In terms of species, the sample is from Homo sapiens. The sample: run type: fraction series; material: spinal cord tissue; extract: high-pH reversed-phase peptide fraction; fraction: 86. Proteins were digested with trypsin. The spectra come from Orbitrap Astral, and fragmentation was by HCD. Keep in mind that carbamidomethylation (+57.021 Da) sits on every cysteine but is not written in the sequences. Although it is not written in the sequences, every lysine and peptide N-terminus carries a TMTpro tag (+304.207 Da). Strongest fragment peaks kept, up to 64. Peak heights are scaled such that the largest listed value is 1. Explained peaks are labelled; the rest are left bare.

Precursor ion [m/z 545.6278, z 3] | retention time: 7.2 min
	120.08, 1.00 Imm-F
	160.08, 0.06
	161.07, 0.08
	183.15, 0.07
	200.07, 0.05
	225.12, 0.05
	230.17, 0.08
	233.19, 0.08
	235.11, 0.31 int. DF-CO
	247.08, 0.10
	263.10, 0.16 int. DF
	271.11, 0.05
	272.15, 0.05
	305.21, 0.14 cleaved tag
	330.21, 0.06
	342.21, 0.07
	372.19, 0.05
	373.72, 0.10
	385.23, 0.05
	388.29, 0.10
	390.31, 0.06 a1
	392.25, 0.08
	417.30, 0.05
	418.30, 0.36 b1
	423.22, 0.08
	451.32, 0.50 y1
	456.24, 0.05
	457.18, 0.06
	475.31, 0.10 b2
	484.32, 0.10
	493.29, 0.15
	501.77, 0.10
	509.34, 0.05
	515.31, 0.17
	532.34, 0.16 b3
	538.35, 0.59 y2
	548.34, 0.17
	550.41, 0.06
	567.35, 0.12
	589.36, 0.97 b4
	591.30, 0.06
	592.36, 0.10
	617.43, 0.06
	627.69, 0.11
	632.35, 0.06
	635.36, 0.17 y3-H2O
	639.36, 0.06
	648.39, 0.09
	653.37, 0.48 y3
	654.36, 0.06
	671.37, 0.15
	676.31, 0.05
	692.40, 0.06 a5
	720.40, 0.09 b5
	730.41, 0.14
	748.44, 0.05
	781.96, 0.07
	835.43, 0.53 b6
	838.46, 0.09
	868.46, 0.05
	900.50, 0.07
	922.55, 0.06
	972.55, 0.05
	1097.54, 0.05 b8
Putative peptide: LGGGMDFDSK
Posterior probability: 0.99
Chemical formula: C59[13C]14H117N13[15N]4O22S
Calculated mass: 1633.8631 Da
Bond coverage: 9 of 9
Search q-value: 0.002
Protein match: NAD-dependent protein deacetylase sirtuin-2 (SIRT2, Q8IXJ6)
Precursor neutral mass: 1633.862 Da
Residues the ladder does not order: none